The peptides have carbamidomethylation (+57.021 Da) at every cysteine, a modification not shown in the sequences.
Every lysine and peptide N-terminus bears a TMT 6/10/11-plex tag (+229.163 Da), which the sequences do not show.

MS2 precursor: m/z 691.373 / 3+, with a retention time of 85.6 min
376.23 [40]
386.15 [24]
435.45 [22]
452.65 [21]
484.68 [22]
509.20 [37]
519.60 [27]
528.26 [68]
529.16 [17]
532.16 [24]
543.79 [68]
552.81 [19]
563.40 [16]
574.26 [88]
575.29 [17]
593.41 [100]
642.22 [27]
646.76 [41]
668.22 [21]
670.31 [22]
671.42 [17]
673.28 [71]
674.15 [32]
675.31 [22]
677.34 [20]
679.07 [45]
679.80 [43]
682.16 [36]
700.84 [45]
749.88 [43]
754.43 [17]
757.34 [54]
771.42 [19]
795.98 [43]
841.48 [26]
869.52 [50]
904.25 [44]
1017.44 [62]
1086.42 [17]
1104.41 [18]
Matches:
1. EADLVFISVNT(ph)PTK (95%)
Modifications: phosphorylation on T11
Order not fixed by the main ion series: E1-V5, N10-T11, P12-T13
Annotated peaks: [(593.41, "b9-H2O++"), (574.26, "y3"), (528.26, "y7++"), (543.79, "b8-H2O++"), (1017.44, "b7"), (757.34, "b5"), (869.52, "y5"), (700.84, "b11-H3PO4++"), (749.88, "b11++"), (376.23, "y1"), (509.20, "b7++"), (386.15, "y5-H3PO4++"), (484.68, "y6++"), (452.65, "b6++"), (771.42, "y5-H3PO4"), (552.81, "b8++"), (1104.41, "b8"), (575.29, "y3 isotope")]

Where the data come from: This one is from Homo sapiens. Recorded for this sample: strain: HEK293T; material: cells; extract: phosphopeptide enrichment (Fe-NTA); fraction: 6. The protease here was trypsin. How were the spectra acquired? On Orbitrap Fusion Lumos, using CID. Fragment m/z values are accurate only to about 0.5.